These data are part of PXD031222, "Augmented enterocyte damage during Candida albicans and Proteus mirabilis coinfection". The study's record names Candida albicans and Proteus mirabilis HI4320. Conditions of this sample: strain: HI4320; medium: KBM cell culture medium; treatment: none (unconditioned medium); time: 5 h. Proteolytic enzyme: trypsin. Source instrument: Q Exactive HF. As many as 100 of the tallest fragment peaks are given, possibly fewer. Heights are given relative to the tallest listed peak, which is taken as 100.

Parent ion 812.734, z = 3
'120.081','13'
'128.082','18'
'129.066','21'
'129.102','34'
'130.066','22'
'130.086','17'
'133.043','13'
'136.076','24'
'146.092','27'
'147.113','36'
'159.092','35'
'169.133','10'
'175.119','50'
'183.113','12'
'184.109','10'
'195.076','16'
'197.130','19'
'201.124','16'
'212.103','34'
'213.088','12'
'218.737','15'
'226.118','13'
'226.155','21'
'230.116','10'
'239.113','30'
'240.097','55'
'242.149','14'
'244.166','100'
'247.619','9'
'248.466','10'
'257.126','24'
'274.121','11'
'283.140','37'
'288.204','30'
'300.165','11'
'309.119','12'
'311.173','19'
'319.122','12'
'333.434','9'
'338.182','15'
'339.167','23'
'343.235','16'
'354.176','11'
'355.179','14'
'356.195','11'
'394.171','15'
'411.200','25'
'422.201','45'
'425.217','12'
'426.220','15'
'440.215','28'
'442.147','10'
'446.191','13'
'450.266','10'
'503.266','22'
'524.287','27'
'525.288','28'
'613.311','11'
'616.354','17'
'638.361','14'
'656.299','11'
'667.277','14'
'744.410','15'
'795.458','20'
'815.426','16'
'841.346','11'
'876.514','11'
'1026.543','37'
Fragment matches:
ion	m/z
y_1+ +K	147.11
y_2+ +P	244.17
y_3+ +V	343.24
y_4+ +C(cam)	503.27
y_5+ +L	616.35
y_6+ +Q	744.41
y_9+ +PNA	1026.54
b_2+ +QQ	257.13
b_3+ +V	356.20
b_8++	426.22
y_1-H2O+	129.10
y_1-NH3+	130.09
y_2-H2O+	226.16
y_5-NH3++	300.17
b_2-H2O+	239.11
b_2-NH3+	240.10
b_3-H2O+	338.18
b_3-NH3+	339.17
b_4-NH3+	440.22
int(PNA)	283.14
int(VNP)	311.17
int(PNAQ)	411.20
int(VNPN)	425.22
int(PNAQL)	524.29
imm. C(cam)	133.04
imm. W	159.09
Candidate: QQVTIGSHC(cam)WVNPNAQLC(cam)VPK
Assignment confidence: 0.98
Mods: carbamidomethylation on C9 and carbamidomethylation on C18
Molecular formula: C105H166N32O31S2
Monoisotopic mass: 2435.1838 Da
Cleavages seen: 10 of 20
Protein: Exported protein (PMI3391, B4F292)
Organism: Proteus mirabilis
Residues the ladder does not order: T4-H8, C9-N12, P13-A15